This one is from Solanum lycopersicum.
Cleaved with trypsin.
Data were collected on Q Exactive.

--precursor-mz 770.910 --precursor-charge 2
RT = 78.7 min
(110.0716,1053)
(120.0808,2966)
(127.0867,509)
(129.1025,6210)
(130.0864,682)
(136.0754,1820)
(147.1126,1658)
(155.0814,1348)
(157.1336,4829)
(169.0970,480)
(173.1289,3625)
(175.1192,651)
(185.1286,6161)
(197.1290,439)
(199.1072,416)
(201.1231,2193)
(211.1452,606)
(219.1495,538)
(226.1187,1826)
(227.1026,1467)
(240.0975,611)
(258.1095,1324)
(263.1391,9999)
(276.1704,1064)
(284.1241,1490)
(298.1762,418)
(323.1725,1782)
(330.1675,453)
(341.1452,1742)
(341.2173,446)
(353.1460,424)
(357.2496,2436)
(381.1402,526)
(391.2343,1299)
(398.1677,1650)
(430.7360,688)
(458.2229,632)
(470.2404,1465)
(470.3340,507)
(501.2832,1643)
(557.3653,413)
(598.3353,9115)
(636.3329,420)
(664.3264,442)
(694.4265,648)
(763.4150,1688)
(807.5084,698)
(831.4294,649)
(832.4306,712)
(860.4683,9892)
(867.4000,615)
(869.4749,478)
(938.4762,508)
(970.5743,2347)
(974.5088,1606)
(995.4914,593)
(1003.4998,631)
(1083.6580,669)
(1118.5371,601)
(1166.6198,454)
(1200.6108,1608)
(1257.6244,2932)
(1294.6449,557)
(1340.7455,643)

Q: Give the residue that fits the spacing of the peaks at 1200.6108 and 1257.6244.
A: The gap comes to 57.0136. The residue that fits is glycine (G), residue mass 57.0215.

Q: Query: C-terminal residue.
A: The residue is phenylalanine (F).

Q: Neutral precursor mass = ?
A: Using (m/z − 1.00728) × 2, the mass is 1539.805 Da.

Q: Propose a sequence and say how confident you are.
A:
#1 ALVGPENPPQFKPF [99%]

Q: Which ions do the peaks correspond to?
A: 263.1391 [y2] | 860.4683 [y7] | 598.3353 [internal PPQFK] | 185.1286 [b2] | 157.1336 [a2] | 120.0808 [immonium F] | 1257.6244 [y11] | 226.1187 [internal PQ] | 323.1725 [internal PPQ] | 341.1452 [internal PEN] | 763.4150 [y6] | 398.1677 [internal GPEN] | 501.2832 [internal PQFK] | 1200.6108 [y10] | 974.5088 [y8] | 284.1241 [internal GPE] | 227.1026 [internal PE] | 470.2404 [internal PPQF] | 155.0814 [internal GP] | 391.2343 [y3] | 276.1704 [internal FK] | 430.7360 [y7++] | 127.0867 [internal GP-CO] | 341.2173 [b4] | 664.3264 [b7-NH3] | 199.1072 [internal PE-CO]

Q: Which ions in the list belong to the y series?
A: y2, y3, y6, y7, y8, y10 and y11.

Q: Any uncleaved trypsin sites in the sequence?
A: None were missed.